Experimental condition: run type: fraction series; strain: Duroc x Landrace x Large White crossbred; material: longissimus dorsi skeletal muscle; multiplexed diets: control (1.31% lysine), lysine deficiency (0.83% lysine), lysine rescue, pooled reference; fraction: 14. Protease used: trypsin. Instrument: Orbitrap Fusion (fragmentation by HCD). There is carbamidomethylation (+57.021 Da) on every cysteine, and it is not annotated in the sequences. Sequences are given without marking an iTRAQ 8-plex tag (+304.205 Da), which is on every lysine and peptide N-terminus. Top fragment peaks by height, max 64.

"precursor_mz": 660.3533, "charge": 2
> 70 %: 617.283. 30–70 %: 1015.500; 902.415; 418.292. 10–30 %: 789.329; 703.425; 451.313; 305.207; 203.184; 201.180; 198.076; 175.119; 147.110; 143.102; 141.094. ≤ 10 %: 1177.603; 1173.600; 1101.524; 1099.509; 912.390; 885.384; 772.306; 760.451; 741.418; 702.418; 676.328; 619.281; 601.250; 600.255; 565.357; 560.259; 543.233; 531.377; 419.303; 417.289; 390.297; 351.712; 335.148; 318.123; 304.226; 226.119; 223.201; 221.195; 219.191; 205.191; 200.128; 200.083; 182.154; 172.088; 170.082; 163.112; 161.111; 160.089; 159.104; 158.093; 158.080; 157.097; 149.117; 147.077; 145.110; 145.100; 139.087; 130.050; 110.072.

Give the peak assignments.
175.119 is y1 +R | 335.148 is y2 +C | 560.259 is y4 +PQ | 617.283 is y5 +G | 789.329 is y7 +GD | 902.415 is y8 +I | 418.292 is b1 +I | 531.377 is b2 +I | 703.425 is b4 +GD | 760.451 is b5 +G | 158.093 is y1-NH3 | 318.123 is y2-NH3 | 543.233 is y4-NH3 | 600.255 is y5-NH3 | 772.306 is y7-NH3 | 885.384 is y8-NH3 | 390.297 is a1 | 226.119 is internal-PQ

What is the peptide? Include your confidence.
IIGDGPQCR
Match probability: 0.99

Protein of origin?
Importin subunit alpha (KPNA4, A0A0B8RSP3), residues 184 to 192.